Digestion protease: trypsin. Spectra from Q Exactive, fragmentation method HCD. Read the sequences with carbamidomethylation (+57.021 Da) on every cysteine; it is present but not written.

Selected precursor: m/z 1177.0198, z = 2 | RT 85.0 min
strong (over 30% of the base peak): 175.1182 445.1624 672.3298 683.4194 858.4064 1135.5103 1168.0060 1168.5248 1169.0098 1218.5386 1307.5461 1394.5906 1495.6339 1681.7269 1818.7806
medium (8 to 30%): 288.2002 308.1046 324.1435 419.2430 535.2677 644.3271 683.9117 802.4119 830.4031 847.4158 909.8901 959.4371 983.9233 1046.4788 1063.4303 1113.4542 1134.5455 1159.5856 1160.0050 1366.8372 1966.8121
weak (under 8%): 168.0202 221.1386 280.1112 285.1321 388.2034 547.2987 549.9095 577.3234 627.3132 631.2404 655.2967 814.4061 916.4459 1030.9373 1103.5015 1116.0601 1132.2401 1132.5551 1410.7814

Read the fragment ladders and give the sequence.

With a charge of 2+, the precursor at m/z 1177.0198 amounts to 2352.025 Da as a neutral molecule.

y series, C-terminal end first, starting from the mass of water plus a proton (19.018):
y1 175.1182: +156.1004 = R
y2 288.2002: +113.0820 = L/I
y3 419.2430: +131.0428 = M
y4 547.2987: +128.0557 = Q
y6 847.4158: +300.1171 = tentatively H + Y, or N + W, order unknown
y8 1135.5103: +288.0945 = tentatively C(+57.02) + Q, order unknown
y10 1307.5461: +172.0358 = tentatively D + G, order unknown
y11 1394.5906: +87.0445 = S
y12 1495.6339: +101.0433 = T
y13 1681.7269: +186.0930 = W
y14 1818.7806: +137.0537 = H
From the last y ion to the intact peptide (MH+): 534.25 = residues not identified by this step

Here is the b series, read from the N-terminus and starting from a proton (1.007):
b 388.2034: +387.1961 = residues not identified by this step
b 535.2677: +147.0643 = F
b 672.3298: +137.0621 = H
b 858.4064: +186.0766 = W
b 959.4371: +101.0307 = T
b 1046.4788: +87.0417 = S
b 1103.5015: +57.0227 = G
b 1218.5386: +115.0371 = D

Together the steps give [387.1961]FHWTSGD[288.0945][300.1171]QMLR, with each open stretch written as its mass. Any L could be I.

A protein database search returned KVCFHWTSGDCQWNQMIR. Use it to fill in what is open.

The gap of 387.1961 is KVC(cam), calculated 387.194.
The gap of 288.0945 is C(cam)Q, calculated 288.089.
The gap of 300.1171 is WN, calculated 300.122.
Its calculated mass is 2352.035 Da, and the precursor gives 2352.025.

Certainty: 99%
Ion assignments: y13 1681.73 | y12 1495.63 | y8 1135.51 | y11 1394.59 | precursor-NH3^2 1168.52 | b5 672.33 | y14 1818.78 | b6 858.41 | int CFH 445.16 | y1 175.12 | b10 1218.54 | y10 1307.55 | precursor-H2O^2 1168.01 | y16^2 1063.43 | y5-NH3 644.33 | y6-NH3 830.40 | b7 959.44 | y14^2 909.89 | y6 847.42 | int HW 324.14 | y2 288.20 | int CF 308.10 | b8 1046.48 | y3 419.24 | b4 535.27 | int CFHW 631.24 | b9 1103.50 | b3 388.20 | int CF-CO 280.11 | int FH 285.13 | b5-NH3 655.30 | y4 547.30